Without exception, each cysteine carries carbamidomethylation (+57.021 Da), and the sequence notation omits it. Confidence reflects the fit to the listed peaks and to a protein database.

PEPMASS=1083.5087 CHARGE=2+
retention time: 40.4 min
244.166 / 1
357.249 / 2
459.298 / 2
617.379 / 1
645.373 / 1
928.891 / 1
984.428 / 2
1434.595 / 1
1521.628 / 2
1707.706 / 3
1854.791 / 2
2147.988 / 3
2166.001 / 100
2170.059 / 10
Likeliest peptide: VVIFWSSTCSHCESELPK
Confidence: very likely
Other possibilities: -
Modifications: only the fixed ones | Precursor error: +4.9 ppm | Bonds covered: 7 of 17 | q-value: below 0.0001 | Species: Chryseobacterium nematophagum | Precursor neutral mass: 2165.003 Da | Order taken from the database: S7-E15, P17-K18
Peak assignments: 244.166 [y2] | 357.249 [y3] | 459.298 [b4] | 617.379 [a5] | 645.373 [b5] | 984.428 [y16^2] | 1434.595 [y12] | 1521.628 [y13] | 1707.706 [y14] | 1854.791 [y15] | 2166.001 [precursor]

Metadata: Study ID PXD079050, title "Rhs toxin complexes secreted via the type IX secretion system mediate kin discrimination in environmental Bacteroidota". Sample species: Chryseobacterium nematophagum. Protease for the digest: trypsin. The instrument was timsTOF HT.